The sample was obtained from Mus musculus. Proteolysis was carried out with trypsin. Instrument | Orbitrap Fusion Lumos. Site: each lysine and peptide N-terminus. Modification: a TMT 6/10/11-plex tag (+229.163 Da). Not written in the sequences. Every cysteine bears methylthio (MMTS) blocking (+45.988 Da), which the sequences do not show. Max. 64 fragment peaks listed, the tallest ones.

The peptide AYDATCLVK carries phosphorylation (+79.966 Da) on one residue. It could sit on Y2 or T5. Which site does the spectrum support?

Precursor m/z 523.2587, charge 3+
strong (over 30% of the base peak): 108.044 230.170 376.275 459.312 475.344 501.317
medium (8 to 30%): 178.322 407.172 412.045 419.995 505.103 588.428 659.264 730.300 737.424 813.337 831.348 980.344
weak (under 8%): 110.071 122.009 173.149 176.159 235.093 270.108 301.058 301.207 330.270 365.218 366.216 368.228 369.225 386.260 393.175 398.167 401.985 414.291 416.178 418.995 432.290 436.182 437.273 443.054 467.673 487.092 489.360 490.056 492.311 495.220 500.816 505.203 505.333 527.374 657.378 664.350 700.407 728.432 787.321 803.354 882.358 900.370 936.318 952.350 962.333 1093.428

Y2 carries the modification: AY[Phospho]DATCLVK. It is Y2, and not T5, that fits b3 at 659.264 and b4 at 730.300.

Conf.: very high
Identified fragments:
376.28 y1
475.34 y2
588.43 y3
737.42 y4
301.21 b1
659.26 b3
730.30 b4
831.35 b5
980.34 b6
1093.43 b7
813.34 b5-H2O
962.33 b6-H2O
803.35 a5
952.35 a6
230.17 intact tag